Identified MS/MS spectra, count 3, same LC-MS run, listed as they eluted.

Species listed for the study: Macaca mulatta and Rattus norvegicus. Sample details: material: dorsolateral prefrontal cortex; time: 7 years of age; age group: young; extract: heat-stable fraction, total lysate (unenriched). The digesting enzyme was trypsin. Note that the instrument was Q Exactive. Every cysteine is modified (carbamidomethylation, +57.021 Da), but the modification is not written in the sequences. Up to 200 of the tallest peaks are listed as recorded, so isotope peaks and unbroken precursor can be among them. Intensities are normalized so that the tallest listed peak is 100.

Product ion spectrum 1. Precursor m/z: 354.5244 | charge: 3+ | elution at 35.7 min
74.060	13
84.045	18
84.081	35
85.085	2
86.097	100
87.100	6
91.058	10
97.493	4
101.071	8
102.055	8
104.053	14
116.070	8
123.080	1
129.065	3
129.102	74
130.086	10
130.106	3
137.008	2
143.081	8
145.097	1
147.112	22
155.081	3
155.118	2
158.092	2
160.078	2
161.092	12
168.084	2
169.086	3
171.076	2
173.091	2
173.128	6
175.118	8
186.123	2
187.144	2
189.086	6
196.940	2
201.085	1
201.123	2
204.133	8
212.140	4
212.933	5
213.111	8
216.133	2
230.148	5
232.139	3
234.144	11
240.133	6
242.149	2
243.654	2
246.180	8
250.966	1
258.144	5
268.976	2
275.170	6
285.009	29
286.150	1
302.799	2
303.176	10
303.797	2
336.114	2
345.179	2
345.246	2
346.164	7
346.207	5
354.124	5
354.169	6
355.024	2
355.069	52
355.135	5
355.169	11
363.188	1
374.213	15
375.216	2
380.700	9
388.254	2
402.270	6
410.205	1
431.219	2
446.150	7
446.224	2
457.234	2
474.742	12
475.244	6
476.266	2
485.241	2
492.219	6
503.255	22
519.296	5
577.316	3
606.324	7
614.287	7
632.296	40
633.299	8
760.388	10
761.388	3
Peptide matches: {"LSTKEEAAGR": "99%"}
Mods: none; Formula: C43H76N14O17
Peak labels: immonium T = 74.060; immonium E-H2O = 84.045; immonium K-NH3 = 84.081; immonium K-NH3 M+1 = 85.085; immonium L/I = 86.097; immonium L/I M+1 = 87.100; immonium E = 102.055; y1-NH3 = 158.092; a2 = 173.128; y1 = 175.118; b2 = 201.123; y2 = 232.139; y3-NH3 = 286.150; y3 = 303.176; y4 = 374.213; y4 M+1 = 375.216; y7²⁺ = 380.700; y8²⁺ = 431.219; internal STKE = 446.224; y9²⁺ = 474.742; y9²⁺ M+1 = 475.244; y5-H2O = 485.241; y5 = 503.255; y6-H2O = 614.287; y6 = 632.296; y6 M+1 = 633.299; y7 = 760.388; y7 M+1 = 761.388

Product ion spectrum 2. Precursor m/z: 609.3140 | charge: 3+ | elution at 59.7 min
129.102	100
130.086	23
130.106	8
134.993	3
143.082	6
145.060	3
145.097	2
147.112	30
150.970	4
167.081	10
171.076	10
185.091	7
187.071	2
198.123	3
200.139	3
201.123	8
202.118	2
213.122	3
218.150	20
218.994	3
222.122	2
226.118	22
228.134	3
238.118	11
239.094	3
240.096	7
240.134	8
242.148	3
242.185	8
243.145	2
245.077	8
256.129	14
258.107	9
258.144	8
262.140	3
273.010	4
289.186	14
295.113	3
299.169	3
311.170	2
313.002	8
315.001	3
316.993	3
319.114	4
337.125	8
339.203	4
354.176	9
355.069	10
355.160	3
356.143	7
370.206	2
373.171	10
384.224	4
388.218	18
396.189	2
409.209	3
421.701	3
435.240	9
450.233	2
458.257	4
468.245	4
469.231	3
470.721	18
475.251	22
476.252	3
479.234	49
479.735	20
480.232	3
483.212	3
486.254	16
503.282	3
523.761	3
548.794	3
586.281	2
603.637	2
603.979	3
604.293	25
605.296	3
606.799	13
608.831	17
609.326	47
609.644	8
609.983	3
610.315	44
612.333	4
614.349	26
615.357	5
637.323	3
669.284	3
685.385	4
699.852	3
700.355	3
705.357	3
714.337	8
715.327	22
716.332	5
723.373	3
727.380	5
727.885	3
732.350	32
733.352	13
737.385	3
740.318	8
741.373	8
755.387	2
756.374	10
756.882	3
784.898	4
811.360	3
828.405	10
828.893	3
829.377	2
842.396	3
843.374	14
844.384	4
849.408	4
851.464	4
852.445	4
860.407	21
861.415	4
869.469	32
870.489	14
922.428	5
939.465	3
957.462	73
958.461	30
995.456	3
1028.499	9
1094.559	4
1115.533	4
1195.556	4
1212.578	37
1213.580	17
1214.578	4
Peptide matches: {"KEDLKPSAPQQEGEAAK": "99%"}
Mods: none; Formula: C77H128N22O29
Peak labels: y1-H2O = 129.102; y1-NH3 = 130.086; y1-H2O M+1 = 130.106; internal AA = 143.082; y3²⁺ = 145.097; y1 = 147.112; internal PS-H2O = 167.081; internal PS = 185.091; internal EG = 187.071; internal PQ-CO = 198.123; y2-H2O = 200.139; y2-NH3 = 201.123; y2 = 218.150; internal PQ = 226.118; internal PSA-H2O = 238.118; internal QE-H2O = 240.096; b2-H2O = 240.134; internal LK = 242.185; internal ED = 245.077; internal PSA = 256.129; internal QE = 258.107; b2 = 258.144; y3 = 289.186; internal PQQ = 354.176; b3-H2O = 355.160; b3-NH3 = 356.143; b3 = 373.171; internal KPSA = 384.224; y8-H2O²⁺ = 421.701; b8²⁺ = 435.240; a4 = 458.257; b4-H2O = 468.245; b4-NH3 = 469.231; y9-NH3²⁺ = 470.721; y5 = 475.251; y5 M+1 = 476.252; y9²⁺ = 479.234; y9²⁺ M+1 = 479.735; y9²⁺ M+2 = 480.232; b4 = 486.254; y6-H2O = 586.281; parent-NH3³⁺ = 603.637; y6 = 604.293; y6 M+1 = 605.296; y12²⁺ = 606.799; b5 = 614.349; b5 M+1 = 615.357; internal PQQEGE = 669.284; y7-H2O = 714.337; y7-NH3 = 715.327; y7-NH3 M+1 = 716.332; y14²⁺ = 727.380; y14²⁺ M+1 = 727.885; y7 = 732.350; y7 M+1 = 733.352; y15²⁺ = 784.898; y8-H2O = 842.396; y8-NH3 = 843.374; y8-NH3 M+1 = 844.384; b8-H2O = 851.464; b8-NH3 = 852.445; y8 = 860.407; y8 M+1 = 861.415; b8 = 869.469; y9 = 957.462; y9 M+1 = 958.461; y10 = 1028.499; y11 = 1115.533; y12-NH3 = 1195.556; y12 = 1212.578; y12 M+1 = 1213.580; y12 M+2 = 1214.578

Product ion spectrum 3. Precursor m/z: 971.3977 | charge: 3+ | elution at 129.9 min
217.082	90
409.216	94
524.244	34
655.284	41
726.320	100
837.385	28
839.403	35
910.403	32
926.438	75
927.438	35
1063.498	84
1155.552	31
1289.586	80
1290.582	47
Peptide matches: {"SEQSSM(+15.99)SIEFGQES(+79.97)PEHSLAMDFSR": "85%"}
Mods: oxidation on M6 and phosphorylation on S14; Formula: C117H179N32O49PS2
Peak labels: b2 = 217.082; y3 = 409.216; y4 = 524.244; y5 = 655.284; y6 = 726.320; y7 = 839.403; y16-H3PO4²⁺ = 910.403; y8 = 926.438; y8 M+1 = 927.438; y9 = 1063.498; y11 = 1289.586; y11 M+1 = 1290.582